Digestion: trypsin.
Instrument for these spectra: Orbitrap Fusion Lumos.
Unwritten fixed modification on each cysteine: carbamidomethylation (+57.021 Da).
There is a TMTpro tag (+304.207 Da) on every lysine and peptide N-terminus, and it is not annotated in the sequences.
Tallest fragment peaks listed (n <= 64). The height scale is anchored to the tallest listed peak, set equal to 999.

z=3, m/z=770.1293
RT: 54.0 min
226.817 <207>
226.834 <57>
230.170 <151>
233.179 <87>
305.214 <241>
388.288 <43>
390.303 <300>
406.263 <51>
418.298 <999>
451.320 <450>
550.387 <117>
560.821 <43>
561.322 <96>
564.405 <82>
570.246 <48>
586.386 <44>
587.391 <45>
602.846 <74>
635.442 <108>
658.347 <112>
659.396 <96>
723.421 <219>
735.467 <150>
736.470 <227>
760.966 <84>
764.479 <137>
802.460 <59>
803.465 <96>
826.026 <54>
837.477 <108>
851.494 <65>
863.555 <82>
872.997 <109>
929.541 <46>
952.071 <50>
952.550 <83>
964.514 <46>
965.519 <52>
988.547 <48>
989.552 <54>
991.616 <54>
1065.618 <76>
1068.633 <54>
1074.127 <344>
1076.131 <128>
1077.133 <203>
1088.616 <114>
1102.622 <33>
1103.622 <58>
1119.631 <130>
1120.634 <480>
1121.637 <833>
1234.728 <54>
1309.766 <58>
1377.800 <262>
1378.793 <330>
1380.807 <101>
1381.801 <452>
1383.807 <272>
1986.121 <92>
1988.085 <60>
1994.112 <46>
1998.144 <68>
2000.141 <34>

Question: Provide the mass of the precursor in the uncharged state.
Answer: Using (m/z − 1.00728) × 3, the mass is 2307.366 Da.

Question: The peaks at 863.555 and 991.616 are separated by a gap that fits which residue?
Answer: The residue matching the gap of 128.061 is glutamine (Q), residue mass 128.059.

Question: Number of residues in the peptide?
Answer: Residues: 12.

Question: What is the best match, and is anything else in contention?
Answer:
* THDNKLQVEAIK, confident, 99%

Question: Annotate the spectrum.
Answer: 305.214 cleaved tag, 406.263 b1, 451.320 y1, 564.405 y2, 602.846 b5++, 635.442 y3, 658.347 b3, 659.396 b6++, 723.421 b7++, 764.479 y4, 826.026 y9++, 837.477 b9++, 863.555 y5, 872.997 b10++, 929.541 b11++, 952.071 y11++, 991.616 y6
Likely also present: LPATDGQVK/2 at m/z 768.96, with 550.387 y2, 586.386 b3, 735.467 y4, 802.460 b5, 1119.631 y8